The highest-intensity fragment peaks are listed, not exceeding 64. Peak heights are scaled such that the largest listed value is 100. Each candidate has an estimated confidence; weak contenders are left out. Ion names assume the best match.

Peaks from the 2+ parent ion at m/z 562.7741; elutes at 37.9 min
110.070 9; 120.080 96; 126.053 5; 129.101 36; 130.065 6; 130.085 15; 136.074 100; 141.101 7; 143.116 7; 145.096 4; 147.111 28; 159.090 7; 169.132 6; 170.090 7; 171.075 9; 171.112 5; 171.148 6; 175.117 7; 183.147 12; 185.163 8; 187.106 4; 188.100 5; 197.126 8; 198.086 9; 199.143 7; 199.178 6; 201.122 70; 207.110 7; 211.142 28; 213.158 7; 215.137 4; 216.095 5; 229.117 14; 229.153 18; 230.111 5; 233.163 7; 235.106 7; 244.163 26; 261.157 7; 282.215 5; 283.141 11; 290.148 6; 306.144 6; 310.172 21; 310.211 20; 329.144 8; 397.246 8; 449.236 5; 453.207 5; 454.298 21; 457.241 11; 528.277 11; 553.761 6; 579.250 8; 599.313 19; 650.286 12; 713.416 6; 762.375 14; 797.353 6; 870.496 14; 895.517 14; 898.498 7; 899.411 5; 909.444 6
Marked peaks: 136.074 [imm. Y], 120.080 [imm. F], 129.101 [y1-18], 147.111 [y1], 310.172 [y2], 599.313 [y5], 130.085 [y1-17], 762.375 [y6], 650.286 [b6-18], 528.277 [y4], 457.241 [y3], 198.086 [b2-18], 579.250 [b5-18], 235.106 [int(SF)], 207.110 [int(SF-28)], 553.761 [precursor-18(2+)], 797.353 [b7-18], 909.444 [y7], 290.148 [int(AAF)], 306.144 [int(YAA)], 188.100 [a2], 453.207 [int(FYAA)], 216.095 [b2]
Proposed peptide: QSFYAAFYK [99%]
Mods: none
Intensity explained: 50%
Bonds covered: 7 of 8
Measured neutral mass: 1123.534 Da
Stretches of unproven order: Q1-S2

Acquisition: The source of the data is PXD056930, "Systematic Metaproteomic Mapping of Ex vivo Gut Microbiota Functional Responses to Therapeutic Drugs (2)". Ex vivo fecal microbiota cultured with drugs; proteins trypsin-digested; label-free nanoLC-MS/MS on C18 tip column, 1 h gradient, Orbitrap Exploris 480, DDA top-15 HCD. Recorded for this sample: organism: human gut metagenome; material: feces (ex vivo cultured gut microbiota). Proteins were cut into peptides with trypsin. Instrument used: Orbitrap Exploris 480. Fragmentation used: HCD.